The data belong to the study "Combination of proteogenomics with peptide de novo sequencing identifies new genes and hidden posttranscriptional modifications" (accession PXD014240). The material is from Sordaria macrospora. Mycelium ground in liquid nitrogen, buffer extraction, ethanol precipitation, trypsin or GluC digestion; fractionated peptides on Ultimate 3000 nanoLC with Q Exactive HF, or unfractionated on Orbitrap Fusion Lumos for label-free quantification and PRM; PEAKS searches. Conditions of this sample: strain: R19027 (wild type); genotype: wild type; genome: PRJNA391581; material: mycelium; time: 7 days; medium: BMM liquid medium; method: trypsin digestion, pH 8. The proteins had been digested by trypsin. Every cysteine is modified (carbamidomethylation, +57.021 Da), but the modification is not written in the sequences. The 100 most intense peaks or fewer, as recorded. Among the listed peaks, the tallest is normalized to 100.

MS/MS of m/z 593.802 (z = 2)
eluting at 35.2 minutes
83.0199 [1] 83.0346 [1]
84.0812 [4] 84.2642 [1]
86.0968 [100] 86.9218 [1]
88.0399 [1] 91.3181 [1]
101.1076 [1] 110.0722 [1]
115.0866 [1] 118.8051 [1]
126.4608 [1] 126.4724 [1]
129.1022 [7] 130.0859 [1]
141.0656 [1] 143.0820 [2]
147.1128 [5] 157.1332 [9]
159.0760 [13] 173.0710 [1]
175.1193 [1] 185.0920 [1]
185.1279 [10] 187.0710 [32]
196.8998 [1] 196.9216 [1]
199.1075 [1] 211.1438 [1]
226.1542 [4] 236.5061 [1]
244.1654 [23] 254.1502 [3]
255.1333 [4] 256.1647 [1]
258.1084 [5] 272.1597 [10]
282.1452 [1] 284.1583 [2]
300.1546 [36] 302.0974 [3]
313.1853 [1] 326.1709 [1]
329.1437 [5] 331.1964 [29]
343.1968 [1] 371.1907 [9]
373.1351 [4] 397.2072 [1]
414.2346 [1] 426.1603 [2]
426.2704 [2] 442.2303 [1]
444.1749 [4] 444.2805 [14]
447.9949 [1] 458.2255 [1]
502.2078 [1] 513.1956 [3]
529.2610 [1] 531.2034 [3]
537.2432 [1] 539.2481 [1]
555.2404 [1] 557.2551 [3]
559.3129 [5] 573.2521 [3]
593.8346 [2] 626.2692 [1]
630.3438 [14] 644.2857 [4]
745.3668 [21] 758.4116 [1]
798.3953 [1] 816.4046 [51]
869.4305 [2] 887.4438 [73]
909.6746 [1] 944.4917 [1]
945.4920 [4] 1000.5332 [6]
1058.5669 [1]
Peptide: DAIAADADISPK 0.99
Mods: none
Calculated monoisotopic mass: 1185.5877 Da
Intensity explained: 90%
Protein match: Malic enzyme (SMACR_00563, A0A8S9A138)
Position in protein: 335-346
Fragment ions:
84.08  imm. K-NH3
86.10  imm. L/I
88.04  a(1)
101.11  imm. K
115.09  int(AA-CO)
129.10  y(1)-H2O
130.09  y(1)-NH3
143.08  int(AA)
147.11  y(1)
157.13  int(AI-CO)
159.08  a(2)
185.09  int(SP)
185.13  int(AI)
187.07  b(2)
226.15  y(2)-H2O
244.17  y(2)
256.16  int(AIA)
258.11  int(AAD)
272.16  a(3)
282.15  b(3)-H2O
300.15  b(3)
302.10  int(DAD)
313.19  y(3)-H2O
329.14  int(AADA)
331.20  y(3)
343.20  a(4)
371.19  b(4)
373.14  int(ADAD)
414.23  a(5)
426.27  y(4)-H2O
442.23  b(5)
444.28  y(4)
529.26  a(6)
539.25  b(6)-H2O
557.26  b(6)
559.31  y(5)
630.34  y(6)
745.37  y(7)
798.40  y(8)-H2O
816.40  y(8)
869.43  y(9)-H2O
887.44  y(9)
1000.53  y(10)